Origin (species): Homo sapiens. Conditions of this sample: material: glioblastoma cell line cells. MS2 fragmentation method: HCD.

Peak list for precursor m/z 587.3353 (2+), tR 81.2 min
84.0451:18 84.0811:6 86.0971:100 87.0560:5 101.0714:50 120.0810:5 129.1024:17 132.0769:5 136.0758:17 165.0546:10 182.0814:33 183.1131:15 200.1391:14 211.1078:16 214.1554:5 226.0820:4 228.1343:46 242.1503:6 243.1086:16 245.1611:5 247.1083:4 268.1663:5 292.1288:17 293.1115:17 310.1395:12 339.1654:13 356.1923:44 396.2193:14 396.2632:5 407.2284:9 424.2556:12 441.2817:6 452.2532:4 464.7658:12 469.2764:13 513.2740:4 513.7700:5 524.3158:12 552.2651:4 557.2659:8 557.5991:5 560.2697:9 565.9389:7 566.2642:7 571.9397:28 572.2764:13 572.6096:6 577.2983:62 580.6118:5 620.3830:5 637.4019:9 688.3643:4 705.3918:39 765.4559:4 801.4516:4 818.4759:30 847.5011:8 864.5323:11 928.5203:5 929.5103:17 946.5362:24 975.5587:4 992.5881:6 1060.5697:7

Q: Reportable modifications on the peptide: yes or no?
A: None.

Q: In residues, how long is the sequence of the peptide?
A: Residues: 10.

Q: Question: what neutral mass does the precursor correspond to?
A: (m/z − 1.00728) × 2 = 1172.656 Da.

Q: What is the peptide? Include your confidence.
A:
  LNQLKPGLQY - 99%

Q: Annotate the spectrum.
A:
ion	m/z
y1	182.0814
y2	310.1395
y5	577.2983
y6	705.3918
y7	818.4759
y8	946.5362
y9	1060.5697
b2	228.1343
b3	356.1923
b4	469.2764
b8	864.5323
b9	992.5881
y2-H2O	292.1288
y2-NH3	293.1115
y5-NH3	560.2697
y6-NH3	688.3643
y7-NH3	801.4516
y8-NH3	929.5103
b2-NH3	211.1078
b3-NH3	339.1654
b4-NH3	452.2532
b8-NH3	847.5011
b8-NH3 2+	424.2556
b9-NH3	975.5587
a2	200.1391
a4	441.2817
internal-QL-CO	214.1554
internal-QL	242.1503
internal-NQ	243.1086
internal-PGL	268.1663
internal-LKPG	396.2632
imm Q-NH3	84.0451
imm K-NH3	84.0811
imm L/I	86.0971
imm N	87.0560
imm Q	101.0714
imm Y	136.0758

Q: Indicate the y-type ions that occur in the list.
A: y1, y2, y5, y6, y7, y8 and y9.

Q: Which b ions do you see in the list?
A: b2, b3, b4, b8 and b9.

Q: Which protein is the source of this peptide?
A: Interleukin enhancer-binding factor 3 (ILF3, Q12906), residues 409 to 418.